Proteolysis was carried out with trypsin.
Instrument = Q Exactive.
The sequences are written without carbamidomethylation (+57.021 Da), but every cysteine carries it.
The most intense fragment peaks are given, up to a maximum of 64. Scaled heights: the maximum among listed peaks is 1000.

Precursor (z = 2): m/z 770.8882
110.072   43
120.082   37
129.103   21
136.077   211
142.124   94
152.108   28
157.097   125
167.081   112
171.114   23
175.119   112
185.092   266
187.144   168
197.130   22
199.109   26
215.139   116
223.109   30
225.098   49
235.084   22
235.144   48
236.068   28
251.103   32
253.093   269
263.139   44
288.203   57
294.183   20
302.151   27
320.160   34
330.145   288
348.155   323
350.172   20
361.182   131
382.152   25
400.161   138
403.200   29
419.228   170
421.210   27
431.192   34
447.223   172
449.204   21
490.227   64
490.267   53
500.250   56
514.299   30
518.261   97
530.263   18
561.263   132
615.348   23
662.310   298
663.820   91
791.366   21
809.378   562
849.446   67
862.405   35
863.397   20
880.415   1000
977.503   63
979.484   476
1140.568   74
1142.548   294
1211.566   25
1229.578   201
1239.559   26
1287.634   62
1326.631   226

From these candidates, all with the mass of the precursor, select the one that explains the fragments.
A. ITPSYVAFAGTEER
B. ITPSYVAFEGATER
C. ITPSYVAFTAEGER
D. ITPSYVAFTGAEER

Option C.

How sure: 0.99
What each peak is: 120.082 = imm. F, 136.077 = imm. Y, 157.097 = PS-CO internal, 167.081 = PS-H2O internal, 171.114 = VA internal, 175.119 = y1, 185.092 = PS internal, 187.144 = a2, 197.130 = b2-H2O, 199.109 = TP internal, 215.139 = b2, 223.109 = SY-CO internal, 235.144 = YV-CO internal, 251.103 = SY internal, 263.139 = YV internal, 294.183 = b3-H2O, 302.151 = AFT-H2O internal, 320.160 = AFT internal, 330.145 = PSY-H2O internal, 348.155 = PSY internal, 350.172 = SYV internal, 361.182 = y3, 419.228 = VAFT internal, 421.210 = SYVA internal, 447.223 = PSYV internal, 449.204 = TPSY internal, 490.227 = y4, 518.261 = PSYVA internal, 561.263 = y5, 662.310 = y6, 663.820 = y12²⁺, 791.366 = y7-H2O, 809.378 = y7, 862.405 = y8-H2O, 880.415 = y8, 979.484 = y9, 1142.548 = y10, 1211.566 = y11-H2O, 1229.578 = y11, 1326.631 = y12